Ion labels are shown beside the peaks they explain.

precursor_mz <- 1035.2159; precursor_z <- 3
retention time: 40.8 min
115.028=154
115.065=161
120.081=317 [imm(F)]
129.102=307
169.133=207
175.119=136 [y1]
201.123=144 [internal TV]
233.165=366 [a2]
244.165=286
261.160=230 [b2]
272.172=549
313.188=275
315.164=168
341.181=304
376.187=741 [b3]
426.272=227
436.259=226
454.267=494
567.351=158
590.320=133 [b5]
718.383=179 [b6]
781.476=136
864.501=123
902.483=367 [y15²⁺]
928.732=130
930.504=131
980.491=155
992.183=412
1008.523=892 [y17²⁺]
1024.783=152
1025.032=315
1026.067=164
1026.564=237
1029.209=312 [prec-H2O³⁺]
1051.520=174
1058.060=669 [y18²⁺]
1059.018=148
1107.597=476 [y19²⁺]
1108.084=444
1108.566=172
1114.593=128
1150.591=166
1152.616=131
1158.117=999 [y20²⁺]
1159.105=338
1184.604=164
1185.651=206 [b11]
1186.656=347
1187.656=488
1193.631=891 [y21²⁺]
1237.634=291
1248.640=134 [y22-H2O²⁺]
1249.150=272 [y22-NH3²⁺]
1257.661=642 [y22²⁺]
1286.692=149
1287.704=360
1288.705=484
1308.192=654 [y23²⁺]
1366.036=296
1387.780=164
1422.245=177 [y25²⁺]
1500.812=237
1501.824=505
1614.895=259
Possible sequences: {"FLDLTQATVVPDWLECDRDKLTGKIAR": "good"}
PTMs: none; Monoisotopic mass: 3102.6172 Da; Precursor mass error: +2.8 ppm; Share of listed intensity explained: 45%; Bond coverage: 12 of 26; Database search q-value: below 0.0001; Source protein: Small ribosomal subunit protein uS4 (rpsD, B2UNG3); Neutral mass: 3102.626 Da; Order taken from the database: F1-L2, W13-A26

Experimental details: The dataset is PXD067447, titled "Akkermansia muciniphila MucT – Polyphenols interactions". Sample species: Akkermansia muciniphila ATCC BAA-835. Recorded for this sample: strain: MucT (ATCC BAA-835); material: cells; medium: basal medium; treatment: vehicle control; time: 21 h. The digestion used trypsin. Measured on Orbitrap Exploris 480 (HCD).